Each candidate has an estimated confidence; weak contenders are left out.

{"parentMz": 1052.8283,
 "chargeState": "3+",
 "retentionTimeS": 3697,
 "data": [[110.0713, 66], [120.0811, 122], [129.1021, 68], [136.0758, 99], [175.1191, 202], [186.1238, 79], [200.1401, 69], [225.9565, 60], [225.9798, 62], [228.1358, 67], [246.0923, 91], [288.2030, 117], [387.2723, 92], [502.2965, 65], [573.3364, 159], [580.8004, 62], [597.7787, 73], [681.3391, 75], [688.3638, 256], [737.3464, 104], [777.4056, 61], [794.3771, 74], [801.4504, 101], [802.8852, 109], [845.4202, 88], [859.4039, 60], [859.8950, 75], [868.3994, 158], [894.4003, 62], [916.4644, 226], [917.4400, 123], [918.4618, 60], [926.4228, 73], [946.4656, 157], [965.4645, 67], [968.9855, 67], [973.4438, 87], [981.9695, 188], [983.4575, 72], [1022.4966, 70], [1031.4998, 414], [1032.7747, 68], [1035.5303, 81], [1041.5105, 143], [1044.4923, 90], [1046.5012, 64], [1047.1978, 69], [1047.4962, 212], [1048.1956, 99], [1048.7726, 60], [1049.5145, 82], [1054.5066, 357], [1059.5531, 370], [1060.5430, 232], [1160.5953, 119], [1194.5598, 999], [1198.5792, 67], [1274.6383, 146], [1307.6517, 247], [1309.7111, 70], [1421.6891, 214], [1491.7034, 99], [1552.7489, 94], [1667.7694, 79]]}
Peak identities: y1 at 175.1191; y2 at 288.2030; y3 at 387.2723; y4 at 502.2965; y5 at 573.3364; y6 at 688.3638; y7 at 801.4504; y8 at 916.4644; y9 at 1031.4998; y10 at 1194.5598; y10^2+ at 597.7787; y11 at 1307.6517; y12 at 1421.6891; y13 at 1552.7489; b1 at 186.1238; b7 at 845.4202; b8 at 946.4656; b9 at 1059.5531; b10 at 1160.5953; b10^2+ at 580.8004; b11 at 1274.6383; b12^2+ at 681.3391; b14^2+ at 802.8852; b15^2+ at 868.3994; b17^2+ at 981.9695; b26^2+ at 1491.7034; b13-NH3^2+ at 737.3464; b14-NH3^2+ at 794.3771; b15-H2O^2+ at 859.4039; b15-NH3^2+ at 859.8950; b17-NH3^2+ at 973.4438; b18-H2O^2+ at 1054.5066; NI-CO internal at 200.1401; NI internal at 228.1358; NM internal at 246.0923; Imm-F at 120.0811; Imm-Y at 136.0758
Top candidate: (cam)-KPVFSNDTITNSENMNIYDDIDADVLR
Certainty: 0.75
Alternative assignments: K(cam)PVFSNDTITNSENMNIYDDIDADVLR (prob. 0.05)
Measured neutral mass: 3155.463 Da

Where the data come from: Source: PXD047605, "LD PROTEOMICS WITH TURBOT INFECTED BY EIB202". The sample comes from Scophthalmus maximus. Sample details: material: liver lipid droplets; time: 48 hours post-injection; treatment: PBS injection (control). Peptides were generated by digestion with trypsin. Acquired on Q Exactive HF with HCD.